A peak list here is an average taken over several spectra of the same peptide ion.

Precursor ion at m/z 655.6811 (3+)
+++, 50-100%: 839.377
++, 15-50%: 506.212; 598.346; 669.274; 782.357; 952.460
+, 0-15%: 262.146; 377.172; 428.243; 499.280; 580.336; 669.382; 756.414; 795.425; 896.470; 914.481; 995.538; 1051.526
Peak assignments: y2 at 262.146; y3 at 377.172; b5 at 428.243; b6 at 499.280; y4 at 506.212; b7-18 at 580.336; b7 at 598.346; y5 at 669.274; b8 at 669.382; b9 at 756.414; y6 at 782.357; b10-18 at 795.425; y7 at 839.377; b11-18 at 896.470; b11 at 914.481; y8 at 952.460; b12-18 at 995.538; y9 at 1051.526
First choice: LTAAAAVASGTVLGLYEDSR (confidence 0.99)
Formula: C85H141N23O30 | Monoisotopic mass: 1964.0215 Da | Explained intensity: 100%

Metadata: The sample analysed here came from Zea mays. The peptide ions were fragmented by CID.